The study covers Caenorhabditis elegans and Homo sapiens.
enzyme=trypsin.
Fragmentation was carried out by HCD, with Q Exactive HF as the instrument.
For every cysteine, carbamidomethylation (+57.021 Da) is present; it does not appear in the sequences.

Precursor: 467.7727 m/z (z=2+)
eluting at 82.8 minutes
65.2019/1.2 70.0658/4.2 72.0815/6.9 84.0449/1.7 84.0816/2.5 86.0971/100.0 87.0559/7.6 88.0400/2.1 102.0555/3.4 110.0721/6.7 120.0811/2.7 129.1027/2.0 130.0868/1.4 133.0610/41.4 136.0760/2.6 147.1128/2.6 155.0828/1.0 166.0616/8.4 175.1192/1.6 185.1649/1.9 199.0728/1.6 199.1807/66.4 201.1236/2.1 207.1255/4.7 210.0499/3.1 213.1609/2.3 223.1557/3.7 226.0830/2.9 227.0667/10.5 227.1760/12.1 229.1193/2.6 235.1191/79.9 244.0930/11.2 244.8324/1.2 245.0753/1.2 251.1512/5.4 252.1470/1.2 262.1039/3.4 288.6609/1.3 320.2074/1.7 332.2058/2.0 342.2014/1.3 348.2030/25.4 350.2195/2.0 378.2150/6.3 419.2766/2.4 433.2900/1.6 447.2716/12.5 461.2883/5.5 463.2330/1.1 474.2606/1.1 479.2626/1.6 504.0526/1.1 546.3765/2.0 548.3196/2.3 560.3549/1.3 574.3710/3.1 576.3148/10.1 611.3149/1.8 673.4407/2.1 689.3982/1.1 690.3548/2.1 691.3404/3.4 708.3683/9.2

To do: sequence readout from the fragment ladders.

A precursor at m/z 467.7727 with charge 2+ means a neutral mass of 933.531 Da.

Series: y; read from: C-terminus; start: water plus a proton (19.018):
y1 133.0610: +114.0432 = N
y2 262.1039: +129.0429 = E
y4 474.2606: +212.1567 = a gap (could be L/I + V, in either order)
y5 611.3149: +137.0543 = H
y6 708.3683: +97.0534 = P
Taking the last y ion from MH+ leaves 226.17 = perhaps L/I + L/I

In the b series, reading runs from the N-terminus and begins at a proton (1.007):
b2 227.1760: +226.1687 = perhaps L/I + L/I
b4 461.2883: +234.1123 = a gap (could be A + Y, or F + S, or H + P, in either order)
b5 574.3710: +113.0827 = L/I
b6 673.4407: +99.0697 = V
What remains between the final b ion and the whole peptide (MH+, less water)? 243.09 = a gap (could be D + Q, or E + N, or G + W, in either order)

Reading, N- to C-terminus: [gap 226.1687]PHLVEN (unresolved stretches are given as masses). Read L as L or I.

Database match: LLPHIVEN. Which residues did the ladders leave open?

226.1687: LL, 226.168 by calculation
Whole peptide: calculated 933.528 Da, measured 933.531.

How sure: confident, 99%
Annotated peaks: 133.0610 (y1+) | 262.1039 (y2+) | 474.2606 (y4+) | 611.3149 (y5+) | 708.3683 (y6+) | 227.1760 (b2+) | 461.2883 (b4+) | 574.3710 (b5+) | 673.4407 (b6+) | 244.0930 (y2-H2O+) | 245.0753 (y2-NH3+) | 690.3548 (y6-H2O+) | 691.3404 (y6-NH3+) | 199.1807 (a2+) | 433.2900 (a4+) | 546.3765 (a5+) | 185.1649 (internal IV-CO) | 201.1236 (internal VE-CO) | 207.1255 (internal PH-CO) | 213.1609 (internal IV) | 223.1557 (internal HI-CO) | 229.1193 (internal VE) | 235.1191 (internal PH) | 251.1512 (internal HI) | 342.2014 (internal IVE) | 348.2030 (internal LPH) | 350.2195 (internal HIV) | 447.2716 (internal PHIV) | 479.2626 (internal HIVE) | 576.3148 (internal PHIVE) | 70.0658 (immonium P) | 72.0815 (immonium V) | 84.0449 (immonium E-H2O) | 86.0971 (immonium L/I) | 87.0559 (immonium N) | 102.0555 (immonium E) | 110.0721 (immonium H)